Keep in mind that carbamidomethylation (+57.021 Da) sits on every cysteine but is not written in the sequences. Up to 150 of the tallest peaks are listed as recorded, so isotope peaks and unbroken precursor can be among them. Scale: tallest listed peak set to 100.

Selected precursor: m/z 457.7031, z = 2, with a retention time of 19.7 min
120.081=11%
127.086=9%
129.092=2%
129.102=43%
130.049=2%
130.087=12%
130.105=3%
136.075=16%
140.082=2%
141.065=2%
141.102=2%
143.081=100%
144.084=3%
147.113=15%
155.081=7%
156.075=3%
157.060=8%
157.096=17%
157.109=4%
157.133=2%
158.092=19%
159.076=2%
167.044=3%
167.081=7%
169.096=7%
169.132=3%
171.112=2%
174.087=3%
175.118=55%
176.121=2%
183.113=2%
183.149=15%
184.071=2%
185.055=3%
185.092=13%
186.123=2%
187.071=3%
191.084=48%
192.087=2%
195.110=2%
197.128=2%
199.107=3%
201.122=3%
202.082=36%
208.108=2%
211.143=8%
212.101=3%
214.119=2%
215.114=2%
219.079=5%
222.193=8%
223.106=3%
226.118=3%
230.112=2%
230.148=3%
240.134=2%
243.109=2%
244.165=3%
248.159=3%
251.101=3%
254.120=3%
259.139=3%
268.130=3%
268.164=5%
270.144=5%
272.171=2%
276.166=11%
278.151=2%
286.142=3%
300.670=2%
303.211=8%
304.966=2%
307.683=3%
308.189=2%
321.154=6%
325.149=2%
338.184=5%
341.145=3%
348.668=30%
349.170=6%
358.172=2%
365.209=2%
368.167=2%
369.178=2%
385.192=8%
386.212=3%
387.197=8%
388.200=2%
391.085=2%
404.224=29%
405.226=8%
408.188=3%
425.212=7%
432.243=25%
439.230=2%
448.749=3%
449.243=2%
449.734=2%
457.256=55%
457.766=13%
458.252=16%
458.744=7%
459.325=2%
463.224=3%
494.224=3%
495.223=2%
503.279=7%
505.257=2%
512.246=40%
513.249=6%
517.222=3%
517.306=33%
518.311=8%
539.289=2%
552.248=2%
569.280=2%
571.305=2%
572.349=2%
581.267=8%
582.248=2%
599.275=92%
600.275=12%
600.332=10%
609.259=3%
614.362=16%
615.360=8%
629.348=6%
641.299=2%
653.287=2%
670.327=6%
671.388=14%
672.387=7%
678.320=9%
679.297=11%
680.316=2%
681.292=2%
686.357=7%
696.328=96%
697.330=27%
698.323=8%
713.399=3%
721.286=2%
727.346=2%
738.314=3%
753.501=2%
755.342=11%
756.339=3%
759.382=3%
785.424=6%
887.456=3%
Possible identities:
* SMPSSSYR - 99%
Elemental formula: C37H59N11O14S | Monoisotopic mass: 913.3964 Da | Share of listed intensity explained: 41% | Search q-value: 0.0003
Peak annotations: 696.328 (y6), 599.275 (y5), 175.118 (y1), 191.084 (a2), 512.246 (y4), 348.668 (y6(2+)), 697.330 (y6 13C), 158.092 (y1-NH3), 157.096 (internal-PS-CO), 136.075 (imm(Y)), 185.092 (internal-PS), 600.275 (y5 13C), 679.297 (y6-NH3), 678.320 (y6-H2O), 581.267 (y5-H2O), 167.081 (internal-PS-H2O), 425.212 (y3), 349.170 (y6(2+) 13C), 513.249 (y4 13C), 321.154 (y2-NH3), 219.079 (b2), 338.184 (y2), 157.109 (y1-H2O), 408.188 (y3-NH3), 223.106 (internal-SY-CO), 251.101 (internal-SY), 176.121 (y1 13C), 582.248 (y5-NH3), 192.087 (a2 13C)

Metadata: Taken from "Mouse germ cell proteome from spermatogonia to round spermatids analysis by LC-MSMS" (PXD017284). The origin of the sample is Mus musculus. Digestion enzyme: trypsin. Mass spectrometer Q Exactive HF, fragmentation HCD.